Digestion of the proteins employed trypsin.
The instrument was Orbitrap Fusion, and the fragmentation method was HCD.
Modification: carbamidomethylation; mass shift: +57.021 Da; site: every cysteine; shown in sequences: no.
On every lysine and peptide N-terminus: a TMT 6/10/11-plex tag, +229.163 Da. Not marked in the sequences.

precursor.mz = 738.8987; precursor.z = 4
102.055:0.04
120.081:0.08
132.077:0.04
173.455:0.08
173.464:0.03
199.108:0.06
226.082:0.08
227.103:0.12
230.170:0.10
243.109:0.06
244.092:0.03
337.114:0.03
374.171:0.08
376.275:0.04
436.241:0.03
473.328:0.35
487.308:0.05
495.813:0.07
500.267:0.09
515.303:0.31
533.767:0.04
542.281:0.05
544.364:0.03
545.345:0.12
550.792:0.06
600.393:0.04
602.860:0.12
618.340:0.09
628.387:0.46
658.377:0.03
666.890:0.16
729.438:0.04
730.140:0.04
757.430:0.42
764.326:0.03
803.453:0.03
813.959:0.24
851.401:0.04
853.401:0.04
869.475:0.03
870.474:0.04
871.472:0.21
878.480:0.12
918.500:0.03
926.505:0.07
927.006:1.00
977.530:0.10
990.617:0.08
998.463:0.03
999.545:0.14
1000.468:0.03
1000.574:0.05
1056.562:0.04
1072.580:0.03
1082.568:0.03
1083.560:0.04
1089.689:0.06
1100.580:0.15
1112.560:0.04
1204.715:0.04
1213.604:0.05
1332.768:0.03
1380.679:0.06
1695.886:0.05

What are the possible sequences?
1. DGLLENQTPEFFQDVCKPK (99%)

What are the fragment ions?
927.006 y11²⁺ | 628.387 b4 | 757.430 b5 | 473.328 y2 | 515.303 b3 | 813.959 y9²⁺ | 871.472 b6 | 666.890 y7²⁺ | 1100.580 b8 | 878.480 y10²⁺ | 602.860 y6²⁺ | 227.103 int(PE) | 545.345 y5²⁺ | 977.530 y12²⁺ | 230.170 whole tag | 618.340 y11³⁺ | 226.082 int(EN-H2O) | 374.171 int(PEF) | 990.617 y4 | 120.081 imm(F) | 495.813 y4²⁺ | 199.108 int(TP) | 243.109 int(NQ) | 1089.689 y5 | 487.308 a3 | 1204.715 y6 | 102.055 imm(E) | 1083.560 b8-NH3 | 600.393 a4 | 376.275 y1 | 729.438 a5 | 244.092 int(EN) | 869.475 y10-H2O²⁺ | 1072.580 a8 | 1082.568 b8-H2O | 918.500 y11-NH3²⁺ | 764.326 int(PEFFQD) | 658.377 y7-NH3²⁺ | 1332.768 y7

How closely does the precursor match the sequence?
From the calculated m/z, 738.8991, an error of -0.5 ppm follows.

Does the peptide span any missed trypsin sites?
None.

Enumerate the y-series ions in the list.
y1, y2, y4, y5, y6, y7, y9, y10, y11 and y12.

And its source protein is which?
Fatty acid synthase (FASN, P49327), residues 1977 to 1995.